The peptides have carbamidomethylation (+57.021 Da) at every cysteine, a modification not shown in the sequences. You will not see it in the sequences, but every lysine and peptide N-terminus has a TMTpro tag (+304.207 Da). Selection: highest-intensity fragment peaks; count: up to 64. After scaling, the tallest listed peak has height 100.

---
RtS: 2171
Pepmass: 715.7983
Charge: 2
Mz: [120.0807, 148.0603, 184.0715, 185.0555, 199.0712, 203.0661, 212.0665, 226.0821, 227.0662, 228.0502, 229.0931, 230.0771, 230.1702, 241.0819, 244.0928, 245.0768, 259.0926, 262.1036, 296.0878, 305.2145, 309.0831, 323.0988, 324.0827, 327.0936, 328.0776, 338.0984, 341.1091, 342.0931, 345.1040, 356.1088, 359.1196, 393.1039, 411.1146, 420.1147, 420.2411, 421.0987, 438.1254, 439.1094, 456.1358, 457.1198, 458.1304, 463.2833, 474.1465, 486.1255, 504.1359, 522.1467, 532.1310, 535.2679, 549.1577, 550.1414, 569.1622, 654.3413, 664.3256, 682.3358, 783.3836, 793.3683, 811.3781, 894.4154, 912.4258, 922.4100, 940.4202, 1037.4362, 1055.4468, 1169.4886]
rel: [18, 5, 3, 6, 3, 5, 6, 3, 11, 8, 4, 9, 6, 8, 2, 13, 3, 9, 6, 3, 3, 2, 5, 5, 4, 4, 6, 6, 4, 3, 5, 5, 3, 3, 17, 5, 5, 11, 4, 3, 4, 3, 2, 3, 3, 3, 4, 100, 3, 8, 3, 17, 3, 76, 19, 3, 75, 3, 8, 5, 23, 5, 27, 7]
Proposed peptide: DDFEEDNNE
Confidence: 0.99
Next best: n/a
Source protein: Isoform 3 of Ankyrin-2 (Ank2, Q8C8R3-3); Measured neutral mass: 1429.582 Da
Peaks accounted for: y1 = 148.0603, y2 = 262.1036, b1 = 420.2411, b2 = 535.2679, b3 = 682.3358, b4 = 811.3781, b5 = 940.4202, b6 = 1055.4468, b7 = 1169.4886, y2-H2O = 244.0928, y2-NH3 = 245.0768, y3-NH3 = 359.1196, y4-NH3 = 474.1465, b3-H2O = 664.3256, b4-H2O = 793.3683, b5-H2O = 922.4100, b6-H2O = 1037.4362, a3 = 654.3413, a4 = 783.3836, a5 = 912.4258, internal NN = 229.0931, internal DN = 230.0771, internal EE-H2O = 241.0819, internal EE = 259.0926, immonium F = 120.0807, cleaved tag = 305.2145

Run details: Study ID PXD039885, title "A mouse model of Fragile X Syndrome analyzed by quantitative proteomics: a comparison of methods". Sample from Mus musculus. Recorded for this sample: material: cerebellum; tmt mix: wild type and Fmr1 knockout. Protease used: trypsin. MS/MS on Orbitrap Eclipse, fragmentation by HCD.